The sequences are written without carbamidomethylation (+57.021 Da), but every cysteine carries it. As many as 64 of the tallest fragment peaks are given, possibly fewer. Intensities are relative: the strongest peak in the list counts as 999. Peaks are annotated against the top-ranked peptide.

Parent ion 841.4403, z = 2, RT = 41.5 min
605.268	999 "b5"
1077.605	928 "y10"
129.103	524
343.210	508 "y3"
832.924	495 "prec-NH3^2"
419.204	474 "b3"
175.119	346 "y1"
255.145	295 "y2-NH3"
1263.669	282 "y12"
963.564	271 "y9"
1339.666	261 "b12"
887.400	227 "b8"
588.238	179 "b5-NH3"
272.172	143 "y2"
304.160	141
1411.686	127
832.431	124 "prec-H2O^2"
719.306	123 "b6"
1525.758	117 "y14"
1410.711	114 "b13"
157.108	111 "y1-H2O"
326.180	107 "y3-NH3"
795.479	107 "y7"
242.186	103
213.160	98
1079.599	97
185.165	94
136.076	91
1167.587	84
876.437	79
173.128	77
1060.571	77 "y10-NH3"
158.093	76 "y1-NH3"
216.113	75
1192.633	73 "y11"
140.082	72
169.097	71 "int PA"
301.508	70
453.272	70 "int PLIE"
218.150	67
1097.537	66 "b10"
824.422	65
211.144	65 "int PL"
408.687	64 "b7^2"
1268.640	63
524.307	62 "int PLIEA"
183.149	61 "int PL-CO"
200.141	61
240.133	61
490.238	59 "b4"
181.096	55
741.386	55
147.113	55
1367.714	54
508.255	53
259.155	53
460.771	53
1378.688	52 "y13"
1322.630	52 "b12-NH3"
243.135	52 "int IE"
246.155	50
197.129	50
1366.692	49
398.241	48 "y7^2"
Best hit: RFDADNPAPLIEAPR (firm)
Mods: none
Molecular formula: C74H116N22O23
Mass error: +4.6 ppm
Explained intensity: 74%
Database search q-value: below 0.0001
Measured neutral mass: 1680.866 Da
Residues whose order the peaks leave open: P9-L10, I11-E12

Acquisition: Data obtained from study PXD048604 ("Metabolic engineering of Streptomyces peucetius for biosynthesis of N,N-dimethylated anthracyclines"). Sample origin: Streptomyces peucetius subsp. caesius. The protease here was trypsin. The spectra come from Q Exactive HF, and fragmentation was by HCD.